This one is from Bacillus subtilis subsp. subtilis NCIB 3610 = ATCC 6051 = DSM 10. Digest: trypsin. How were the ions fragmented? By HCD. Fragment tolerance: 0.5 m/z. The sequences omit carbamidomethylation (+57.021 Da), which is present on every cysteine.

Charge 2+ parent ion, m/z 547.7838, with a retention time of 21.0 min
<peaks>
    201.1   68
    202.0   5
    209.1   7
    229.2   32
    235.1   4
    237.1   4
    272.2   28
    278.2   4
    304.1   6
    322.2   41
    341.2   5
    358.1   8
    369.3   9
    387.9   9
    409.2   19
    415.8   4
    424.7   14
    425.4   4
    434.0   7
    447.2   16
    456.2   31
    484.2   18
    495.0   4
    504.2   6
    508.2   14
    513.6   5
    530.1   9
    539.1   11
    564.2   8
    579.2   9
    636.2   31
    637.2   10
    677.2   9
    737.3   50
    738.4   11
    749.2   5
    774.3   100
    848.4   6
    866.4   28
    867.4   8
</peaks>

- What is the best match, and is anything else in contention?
  DLETGAVHPR
Estimated confidence: 99%
Alternative assignments: none close

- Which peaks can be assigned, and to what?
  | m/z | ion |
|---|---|
| 201.1 | a2 |
| 229.2 | b2 |
| 272.2 | y2 |
| 358.1 | b3 |
| 369.3 | y7^2 |
| 409.2 | y3 |
| 424.7 | y8-H2O^2 |
| 508.2 | y4 |
| 579.2 | y5 |
| 636.2 | y6 |
| 637.2 | y6+i |
| 737.3 | y7 |
| 738.4 | y7+i |
| 848.4 | y8-H2O |
| 866.4 | y8 |
| 867.4 | y8+i |

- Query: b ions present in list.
  b2 and b3.

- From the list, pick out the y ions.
  y2, y3, y4, y5, y6, y7 and y8.

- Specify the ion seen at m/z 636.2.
  The signal at m/z 636.2 corresponds to y6, namely the last 6 residues (GAVHPR), charge 1+.

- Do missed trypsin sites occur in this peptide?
  None.